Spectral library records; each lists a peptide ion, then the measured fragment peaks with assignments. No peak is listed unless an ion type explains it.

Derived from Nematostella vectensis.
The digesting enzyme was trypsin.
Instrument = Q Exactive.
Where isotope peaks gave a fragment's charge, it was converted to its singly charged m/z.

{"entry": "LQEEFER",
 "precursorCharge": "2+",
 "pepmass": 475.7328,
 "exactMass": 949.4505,
 "peaks": {"84.045": [4, "imm(E-H2O)"], "86.097": [100, "imm(L/I)"], "101.071": [1, "imm(Q)"], "102.055": [4, "imm(E)"], "120.081": [6, "imm(F)"], "175.119": [14, "y1"], "214.155": [2, "a2"], "225.123": [9, "b2-NH3"], "242.150": [16, "b2"], "304.161": [4, "y2"], "451.229": [11, "y3"], "562.261": [1, "y4-H2O"], "580.273": [10, "y4"], "691.301": [2, "y5-H2O"], "709.316": [38, "y5"], "819.363": [21, "y6-H2O"], "820.344": [7, "y6-NH3"], "837.368": [4, "y6"]}}
Confidence in the match: 0.99

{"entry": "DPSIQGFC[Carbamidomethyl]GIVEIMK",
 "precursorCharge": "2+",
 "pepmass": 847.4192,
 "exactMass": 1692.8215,
 "peaks": {"120.081": [68, "imm(F)"], "129.102": [79, "y1-H2O"], "133.043": [22, "imm(C(cam))"], "147.113": [21, "y1"], "173.129": [30, "SI-CO internal"], "185.093": [31, "a2"], "201.124": [23, "SI internal"], "213.087": [16, "b2"], "229.119": [9, "VE internal"], "278.153": [28, "y2"], "282.108": [100, "b3-H2O"], "300.119": [59, "b3"], "395.191": [36, "b4-H2O"], "413.201": [7, "b4"], "520.279": [23, "y4"], "541.262": [18, "b5"], "619.351": [18, "y5"], "745.348": [8, "b7"], "789.451": [8, "y7"], "949.493": [18, "y8"], "1096.556": [19, "y9"], "1153.576": [58, "y10"], "1264.608": [44, "y11-NH3"], "1281.635": [29, "y11"]}}
Confidence in the match: 0.99

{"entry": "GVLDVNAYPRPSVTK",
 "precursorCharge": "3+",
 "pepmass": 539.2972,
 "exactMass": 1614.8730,
 "peaks": {"129.102": [100, "a2"], "130.087": [9, "y1-NH3"], "136.076": [5, "imm(Y)"], "147.113": [12, "y1"], "157.097": [19, "b2"], "173.128": [5, "VT-CO internal"], "183.113": [6, "VT-H2O internal"], "186.088": [3, "NA internal"], "186.123": [4, "VN-CO internal"], "187.108": [10, "SV internal"], "201.124": [9, "VT internal"], "214.119": [5, "VN internal"], "215.102": [4, "DV internal"], "229.118": [11, "LD internal"], "230.149": [2, "y2-H2O"], "235.107": [4, "AY internal"], "248.161": [8, "y2"], "285.155": [4, "VNA internal"], "328.188": [2, "VLD internal"], "329.146": [6, "DVN internal"], "392.736": [3, "y7^2"], "400.183": [8, "DVNA internal"], "474.272": [6, "y8^2"], "531.312": [3, "y5"], "558.296": [2, "y10-NH3^2"], "767.436": [1, "y7-NH3"], "784.467": [38, "y7"], "947.531": [16, "y8"], "1018.566": [19, "y9"], "1132.611": [24, "y10"], "1231.678": [36, "y11"], "1346.705": [41, "y12"], "1459.789": [34, "y13"]}}
Confidence in the match: 0.99

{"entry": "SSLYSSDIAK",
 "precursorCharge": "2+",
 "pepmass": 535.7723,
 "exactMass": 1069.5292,
 "peaks": {"84.081": [29, "imm(K-NH3)"], "86.097": [100, "imm(L/I)"], "101.108": [3, "imm(K)"], "129.102": [59, "y1-H2O"], "130.086": [14, "y1-NH3"], "136.076": [30, "imm(Y)"], "147.076": [11, "a2"], "147.113": [23, "y1"], "157.061": [3, "b2-H2O"], "175.072": [10, "b2"], "201.123": [3, "y2-NH3"], "218.150": [6, "y2"], "258.145": [8, "y5-H2O^2"], "270.145": [17, "b3-H2O"], "533.293": [3, "y5"], "620.325": [23, "y6"], "783.388": [24, "y7"], "896.468": [5, "y8"]}}
Confidence in the match: 0.99